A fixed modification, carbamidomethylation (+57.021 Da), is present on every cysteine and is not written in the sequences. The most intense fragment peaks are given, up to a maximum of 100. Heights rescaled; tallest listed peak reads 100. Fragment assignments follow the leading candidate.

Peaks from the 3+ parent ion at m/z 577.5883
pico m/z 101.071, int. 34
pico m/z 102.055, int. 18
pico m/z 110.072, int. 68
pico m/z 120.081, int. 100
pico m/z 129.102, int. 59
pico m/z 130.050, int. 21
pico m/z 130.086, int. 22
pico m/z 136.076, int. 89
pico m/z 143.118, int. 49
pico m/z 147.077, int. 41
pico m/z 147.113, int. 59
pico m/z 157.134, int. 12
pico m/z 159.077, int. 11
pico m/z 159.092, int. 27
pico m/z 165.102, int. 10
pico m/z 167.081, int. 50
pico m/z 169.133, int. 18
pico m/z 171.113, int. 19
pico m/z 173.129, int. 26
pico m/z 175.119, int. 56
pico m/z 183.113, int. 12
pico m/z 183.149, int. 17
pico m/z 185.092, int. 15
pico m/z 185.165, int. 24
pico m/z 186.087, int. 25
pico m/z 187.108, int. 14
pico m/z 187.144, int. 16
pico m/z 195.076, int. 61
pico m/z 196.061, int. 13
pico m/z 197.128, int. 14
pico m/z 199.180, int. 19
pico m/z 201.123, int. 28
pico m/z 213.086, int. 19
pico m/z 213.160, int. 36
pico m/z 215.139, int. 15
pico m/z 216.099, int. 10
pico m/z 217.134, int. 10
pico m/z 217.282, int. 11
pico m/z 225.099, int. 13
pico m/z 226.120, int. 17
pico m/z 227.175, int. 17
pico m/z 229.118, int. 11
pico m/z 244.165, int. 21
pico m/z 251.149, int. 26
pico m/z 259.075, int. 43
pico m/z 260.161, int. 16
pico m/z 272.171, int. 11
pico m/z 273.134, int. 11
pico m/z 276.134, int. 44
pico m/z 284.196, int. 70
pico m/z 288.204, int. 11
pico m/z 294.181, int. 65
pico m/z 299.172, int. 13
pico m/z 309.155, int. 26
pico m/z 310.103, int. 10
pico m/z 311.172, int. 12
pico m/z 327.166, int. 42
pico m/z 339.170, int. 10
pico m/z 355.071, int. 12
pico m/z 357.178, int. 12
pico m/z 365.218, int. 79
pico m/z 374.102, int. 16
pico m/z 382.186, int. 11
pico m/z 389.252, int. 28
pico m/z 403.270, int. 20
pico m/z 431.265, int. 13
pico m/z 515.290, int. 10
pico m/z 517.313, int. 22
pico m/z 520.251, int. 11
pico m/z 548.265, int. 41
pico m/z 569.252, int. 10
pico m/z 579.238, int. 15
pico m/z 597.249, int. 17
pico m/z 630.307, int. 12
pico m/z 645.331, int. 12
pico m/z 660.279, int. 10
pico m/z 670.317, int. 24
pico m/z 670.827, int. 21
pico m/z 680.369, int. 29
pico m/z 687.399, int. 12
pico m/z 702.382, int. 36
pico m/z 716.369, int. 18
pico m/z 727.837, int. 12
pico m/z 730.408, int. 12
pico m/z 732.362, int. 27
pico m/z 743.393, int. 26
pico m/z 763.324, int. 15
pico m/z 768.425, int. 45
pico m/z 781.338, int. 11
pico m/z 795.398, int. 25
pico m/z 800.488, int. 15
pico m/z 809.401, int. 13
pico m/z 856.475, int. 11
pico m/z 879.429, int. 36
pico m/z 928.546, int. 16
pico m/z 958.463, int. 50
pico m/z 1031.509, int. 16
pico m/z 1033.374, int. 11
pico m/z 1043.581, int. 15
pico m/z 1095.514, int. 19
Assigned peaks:
imm Q: 101.071
a1: 102.055
imm H: 110.072
imm F: 120.081
imm Y: 136.076
y1: 175.119
b2-CH4SO: 213.086
b2-H2O: 259.075
y2: 288.204
b3-H2O: 374.102
PFH internal: 382.186
y3: 389.252
y4: 517.313
y8++: 548.265
PFHYD internal: 660.279
y10++: 670.317
y5: 680.369
y11++: 727.837
y6: 795.398
y7: 958.463
b8-H2O: 1033.374
y8: 1095.514
Potential peptides:
1) EM[Oxidation]DPFHYDYQTLR, probability 0.99
PTMs: oxidation on M2
Calculated monoisotopic mass: 1729.7406 Da
Mass error: +1.4 ppm
Share of listed intensity explained: 29%
Cleavages seen: 10 of 12
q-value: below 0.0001
Protein's organism: Homo sapiens

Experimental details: Organism: Homo sapiens. Experimental condition: material: brain tissue; clinical group: idiopathic Parkinson's disease. Cleavage enzyme: trypsin. Fragment spectra were generated by HCD and measured on Q Exactive HF.